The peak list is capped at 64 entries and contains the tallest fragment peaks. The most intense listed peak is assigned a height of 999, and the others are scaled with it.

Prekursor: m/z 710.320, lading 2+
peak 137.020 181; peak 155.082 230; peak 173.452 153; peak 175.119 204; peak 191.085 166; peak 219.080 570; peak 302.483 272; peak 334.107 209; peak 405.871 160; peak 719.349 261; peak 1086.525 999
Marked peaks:
y1 +R	175.119
y5	719.349
y9	1086.525
b2 +M(ox)A	219.080
b3 +D	334.107
b2-CH4SO	155.082
a2	191.085
Assignment: M(ox)ADPNGVTQWER [0.90]
Modified residues: oxidation on M1
Molecular formula: C59H90N18O21S
Monoisotopic mass: 1418.6249 Da
Explained intensity: 78%
Backbone bonds with an ion: 4 of 11
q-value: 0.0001

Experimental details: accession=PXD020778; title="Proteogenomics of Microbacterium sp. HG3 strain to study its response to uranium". The biological source of the sample is Microbacterium sp. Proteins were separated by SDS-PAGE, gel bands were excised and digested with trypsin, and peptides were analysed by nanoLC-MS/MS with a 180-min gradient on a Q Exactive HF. Sample conditions: strain: HG3. The protease used was trypsin. MS instrument: Q Exactive HF.